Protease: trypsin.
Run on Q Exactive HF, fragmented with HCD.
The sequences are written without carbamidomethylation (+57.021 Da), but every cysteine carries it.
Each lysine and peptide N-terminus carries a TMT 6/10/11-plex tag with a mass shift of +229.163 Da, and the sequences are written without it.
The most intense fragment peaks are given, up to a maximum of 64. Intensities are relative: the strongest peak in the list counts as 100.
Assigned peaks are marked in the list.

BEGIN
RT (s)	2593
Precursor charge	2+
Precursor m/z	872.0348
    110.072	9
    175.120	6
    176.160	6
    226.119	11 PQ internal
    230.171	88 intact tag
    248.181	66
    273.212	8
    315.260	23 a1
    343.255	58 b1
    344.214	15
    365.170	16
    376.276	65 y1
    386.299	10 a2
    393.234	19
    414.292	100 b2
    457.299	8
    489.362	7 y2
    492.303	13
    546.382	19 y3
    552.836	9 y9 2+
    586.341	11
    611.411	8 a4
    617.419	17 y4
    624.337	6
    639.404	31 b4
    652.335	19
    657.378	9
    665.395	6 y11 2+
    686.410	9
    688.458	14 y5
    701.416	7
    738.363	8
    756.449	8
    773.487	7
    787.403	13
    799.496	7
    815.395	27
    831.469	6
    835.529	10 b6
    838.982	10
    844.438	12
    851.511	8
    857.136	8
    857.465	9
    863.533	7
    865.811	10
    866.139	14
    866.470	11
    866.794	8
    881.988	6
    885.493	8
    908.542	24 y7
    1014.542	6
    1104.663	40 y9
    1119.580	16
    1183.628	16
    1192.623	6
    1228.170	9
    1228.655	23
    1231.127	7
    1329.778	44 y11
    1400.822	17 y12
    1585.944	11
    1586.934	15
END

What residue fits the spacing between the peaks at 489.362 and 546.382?
Spacing 57.020 -> glycine (G), residue mass 57.021.

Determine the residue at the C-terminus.
Lysine [K].

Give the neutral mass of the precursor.
1742.055 Da, where the mass equals 2 times (m/z − 1.00728).

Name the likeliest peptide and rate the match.
IAPQPVGYAAGLK [0.99]

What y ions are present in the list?
y1, y2, y3, y4, y5, y7, y9, y11 and y12.